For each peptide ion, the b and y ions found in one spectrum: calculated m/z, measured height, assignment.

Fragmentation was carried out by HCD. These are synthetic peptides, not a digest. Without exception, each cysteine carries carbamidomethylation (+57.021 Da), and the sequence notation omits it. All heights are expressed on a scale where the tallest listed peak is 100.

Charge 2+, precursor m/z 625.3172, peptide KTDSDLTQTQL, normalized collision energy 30
132.102 / 22 <y1>
230.150 / 4 <b2>
260.160 / 41 <y2>
345.177 / 11 <b3>
361.208 / 37 <y3>
381.187 / 14 <b7 2+>
432.209 / 5 <b4>
445.217 / 11 <b8 2+>
489.267 / 5 <y4>
495.741 / 38 <b9 2+>
547.236 / 35 <b5>
559.770 / 7 <b10 2+>
590.314 / 5 <y5>
660.320 / 85 <b6>
761.368 / 78 <b7>
889.426 / 100 <b8>
990.474 / 41 <b9>
1118.532 / 11 <b10>

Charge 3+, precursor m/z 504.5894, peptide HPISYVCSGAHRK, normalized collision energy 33
147.113 / 31 <y1>
235.119 / 47 <b2>
284.669 / 9 <y5 2+>
408.201 / 17 <y7 2+>
440.273 / 14 <y3>
457.735 / 10 <y8 2+>
568.331 / 45 <y5>
582.783 / 75 <y10 2+>
598.298 / 58 <b5>
639.325 / 39 <y11 2+>
655.363 / 100 <y6>
683.328 / 11 <b12 2+>
687.851 / 81 <y12 2+>
697.367 / 54 <b6>
815.394 / 86 <y7>
914.463 / 16 <y8>
1164.558 / 31 <y10>

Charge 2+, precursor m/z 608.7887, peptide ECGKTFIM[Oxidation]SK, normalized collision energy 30
147.113 / 88 <y1>
234.145 / 72 <y2>
290.081 / 53 <b2>
381.180 / 47 <y3>
435.741 / 7 <y7 2+>
464.252 / 17 <y8 2+>
494.264 / 33 <y4>
544.267 / 97 <y9 2+>
641.333 / 47 <y5>
723.313 / 6 <b6>
742.380 / 100 <y6>
836.397 / 9 <b7>
870.475 / 18 <y7>
927.497 / 93 <y8>

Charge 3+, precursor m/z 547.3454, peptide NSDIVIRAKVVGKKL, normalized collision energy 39
132.102 / 21 <y1>
202.082 / 58 <b2>
260.197 / 100 <y2>
317.109 / 26 <b3>
388.292 / 10 <y3>
430.193 / 4 <b4>
445.313 / 25 <y4>
499.845 / 11 <y9 2+>
544.382 / 19 <y5>
556.387 / 24 <y10 2+>
605.922 / 59 <y11 2+>
643.450 / 9 <y6>
662.464 / 29 <y12 2+>
719.977 / 23 <y13 2+>
763.493 / 14 <y14 2+>
1111.767 / 3 <y10>

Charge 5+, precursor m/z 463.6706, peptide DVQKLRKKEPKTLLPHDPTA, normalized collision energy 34
191.103 / 13 <y2>
215.103 / 43 <b2>
343.161 / 9 <b3>
370.724 / 8 <b6 2+>
375.896 / 7 <b9 3+>
408.247 / 5 <b10 3+>
432.235 / 2 <y8 2+>
434.772 / 5 <b7 2+>
450.945 / 63 <b11 3+>
484.628 / 32 <b12 3+>
498.819 / 22 <b8 2+>
522.323 / 52 <b13 3+>
546.806 / 3 <y10 2+>
560.017 / 59 <b14 3+>
563.341 / 82 <b9 2+>
584.340 / 4 <b5>
592.368 / 38 <b15 3+>
638.055 / 28 <b16 3+>
675.914 / 56 <b11 2+>
676.397 / 100 <b17 3+>
726.438 / 12 <b12 2+>
782.980 / 16 <b13 2+>
839.522 / 40 <b14 2+>
868.536 / 3 <b7>
888.049 / 4 <b15 2+>
996.631 / 6 <b8>
1125.674 / 9 <b9>